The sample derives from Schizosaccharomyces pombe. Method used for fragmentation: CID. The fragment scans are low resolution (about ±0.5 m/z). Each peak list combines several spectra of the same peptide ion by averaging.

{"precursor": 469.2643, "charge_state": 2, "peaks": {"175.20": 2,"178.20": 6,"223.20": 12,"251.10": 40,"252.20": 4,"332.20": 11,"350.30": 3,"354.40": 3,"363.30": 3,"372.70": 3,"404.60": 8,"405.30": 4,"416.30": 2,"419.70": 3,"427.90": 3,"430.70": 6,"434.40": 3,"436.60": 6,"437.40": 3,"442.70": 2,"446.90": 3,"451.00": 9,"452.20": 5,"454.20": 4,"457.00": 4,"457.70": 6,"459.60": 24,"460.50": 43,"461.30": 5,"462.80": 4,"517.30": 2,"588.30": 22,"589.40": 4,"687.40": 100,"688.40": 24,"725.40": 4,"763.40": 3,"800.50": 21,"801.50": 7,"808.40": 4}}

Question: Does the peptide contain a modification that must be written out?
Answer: No modification to report.

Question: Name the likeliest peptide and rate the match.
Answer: {"HLVENVAR": 0.99}

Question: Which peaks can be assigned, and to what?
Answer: 687.40: y6; 460.50: precursor-H2O++; 251.10: b2; 688.40: y6 M+1; 588.30: y5; 800.50: y7; 223.20: a2; 332.20: b3-H2O; 801.50: y7 M+1; 589.40: y5 M+1; 350.30: b3; 763.40: b7; 175.20: y1

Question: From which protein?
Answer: Probable nucleolar GTP-binding protein 1 (nog1, O94659), residues 104 to 111.

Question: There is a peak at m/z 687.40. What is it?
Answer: m/z 687.40, ion y6, the last 6 residues (VENVAR), charge 1+.